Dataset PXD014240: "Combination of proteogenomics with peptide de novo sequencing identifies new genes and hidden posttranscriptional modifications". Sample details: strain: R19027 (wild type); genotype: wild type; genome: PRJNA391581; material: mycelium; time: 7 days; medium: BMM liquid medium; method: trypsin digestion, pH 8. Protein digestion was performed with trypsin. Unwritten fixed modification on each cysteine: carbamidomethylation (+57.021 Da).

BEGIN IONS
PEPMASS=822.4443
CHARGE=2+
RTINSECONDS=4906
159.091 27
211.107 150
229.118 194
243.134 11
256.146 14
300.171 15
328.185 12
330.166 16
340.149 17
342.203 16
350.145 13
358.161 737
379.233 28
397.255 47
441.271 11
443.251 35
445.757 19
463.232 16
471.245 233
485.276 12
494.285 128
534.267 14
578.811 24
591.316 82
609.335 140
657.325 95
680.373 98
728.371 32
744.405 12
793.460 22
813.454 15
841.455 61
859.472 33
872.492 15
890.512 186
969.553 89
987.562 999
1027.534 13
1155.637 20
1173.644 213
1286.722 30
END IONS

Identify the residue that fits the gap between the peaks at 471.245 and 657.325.
Between the peaks lies a gap of 186.080, matching tryptophan (W), for which the residue mass is 186.079.

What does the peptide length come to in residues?
It contains 14 residues.

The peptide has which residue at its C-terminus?
Residue: lysine (K).

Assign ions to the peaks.
397.255 is y3, 609.335 is y5, 680.373 is y6, 793.460 is y7, 890.512 is y8, 445.757 is y8++, 987.562 is y9, 494.285 is y9++, 1173.644 is y10, 1286.722 is y11, 229.118 is b2, 358.161 is b3, 471.245 is b4, 657.325 is b5, 872.492 is y8-H2O, 969.553 is y9-H2O, 485.276 is y9-H2O++, 1155.637 is y10-H2O, 578.811 is y10-NH3++, 211.107 is b2-H2O, 340.149 is b3-H2O, 330.166 is a3, 443.251 is a4, 243.134 is EI internal, 300.171 is IW internal, 342.203 is VEI internal, 350.145 is PDH internal, 379.233 is PPIA internal, 463.232 is PDHL internal, 591.316 is PPIAPD internal, 159.091 is imm. W

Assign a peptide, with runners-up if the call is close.
[Acetyl]-SVEIWPPIAPDHLK
Estimated confidence: 99%

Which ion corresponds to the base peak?
m/z 987.562 represents y9, namely the last 9 residues (PPIAPDHLK), charge 1+.

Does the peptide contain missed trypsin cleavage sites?
Zero missed sites.

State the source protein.
37S ribosomal protein rsm22 (SMACR_09106, A0A8S8ZEF1), residues 2 to 15.